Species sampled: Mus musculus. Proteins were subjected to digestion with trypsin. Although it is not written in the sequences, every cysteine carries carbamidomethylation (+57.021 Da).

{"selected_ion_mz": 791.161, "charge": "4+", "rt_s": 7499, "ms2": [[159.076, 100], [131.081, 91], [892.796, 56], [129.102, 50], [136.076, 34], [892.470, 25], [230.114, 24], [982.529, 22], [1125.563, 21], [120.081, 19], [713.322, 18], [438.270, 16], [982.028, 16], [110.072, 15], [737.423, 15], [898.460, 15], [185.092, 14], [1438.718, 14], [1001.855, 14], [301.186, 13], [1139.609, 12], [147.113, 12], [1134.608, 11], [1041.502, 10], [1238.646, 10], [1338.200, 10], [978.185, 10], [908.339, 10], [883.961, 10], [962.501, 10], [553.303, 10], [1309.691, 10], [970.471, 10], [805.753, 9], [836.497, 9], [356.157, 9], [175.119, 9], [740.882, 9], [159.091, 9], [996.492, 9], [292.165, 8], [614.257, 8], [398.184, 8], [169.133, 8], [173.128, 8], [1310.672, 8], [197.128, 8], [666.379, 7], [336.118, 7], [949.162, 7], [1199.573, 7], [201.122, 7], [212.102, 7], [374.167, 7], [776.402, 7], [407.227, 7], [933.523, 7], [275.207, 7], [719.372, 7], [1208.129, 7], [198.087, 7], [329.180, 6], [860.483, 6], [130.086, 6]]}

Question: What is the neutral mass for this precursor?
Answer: Subtract 1.00728 from the m/z and multiply the result by 4: 3160.615 Da.

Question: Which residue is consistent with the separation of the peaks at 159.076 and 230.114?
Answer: Measured gap 71.038 versus residue mass 71.037: a match to alanine (A).

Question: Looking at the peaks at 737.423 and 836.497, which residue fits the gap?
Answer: Difference 99.074, in line with valine (V) (residue mass 99.068).

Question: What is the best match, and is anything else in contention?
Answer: SAASGIPYHSEVPVSLKEAICEVALDYKK
Confidence: confident
Not ruled out: -

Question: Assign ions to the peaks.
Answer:
| m/z | ion |
|---|---|
| 110.072 | imm. H |
| 129.102 | y1-H2O |
| 130.086 | y1-NH3 |
| 131.081 | a2 |
| 136.076 | imm. Y |
| 147.113 | y1 |
| 159.076 | b2 |
| 169.133 | VP-CO internal |
| 173.128 | SL-CO internal |
| 197.128 | VP internal |
| 201.122 | SL internal |
| 212.102 | b3-H2O |
| 230.114 | b3 |
| 275.207 | y2 |
| 292.165 | YK internal |
| 329.180 | KEA internal |
| 356.157 | b5-H2O |
| 374.167 | b5 |
| 398.184 | PYH internal |
| 438.270 | y3 |
| 553.303 | y4 |
| 614.257 | PYHSE internal |
| 666.379 | y5 |
| 713.322 | PYHSEV internal |
| 737.423 | y6 |
| 805.753 | y21+++ |
| 836.497 | y7 |
| 883.961 | y15++ |
| 892.470 | y23+++ |
| 933.523 | y16++ |
| 949.162 | y25+++ |
| 962.501 | b19++ |
| 978.185 | y26+++ |
| 982.028 | y17++ |
| 982.529 | y17++ iso1 |
| 1001.855 | y27+++ |
| 1125.563 | y9 |
| 1139.609 | y20++ |
| 1199.573 | b12 |
| 1208.129 | y21++ |
| 1238.646 | y10 |
| 1309.691 | y11 |
| 1338.200 | y23++ |
| 1438.718 | y12 |

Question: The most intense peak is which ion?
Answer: m/z 159.076 is due to b2, that is, the first 2 residues (SA), charge 1+.

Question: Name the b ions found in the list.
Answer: b2, b3, b5, b12 and b19.

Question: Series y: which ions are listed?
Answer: y1, y2, y3, y4, y5, y6, y7, y9, y10, y11, y12, y15, y16, y17, y20, y21, y23, y25, y26 and y27.

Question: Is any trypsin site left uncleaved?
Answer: Total missed: 2 (after K17 and K28).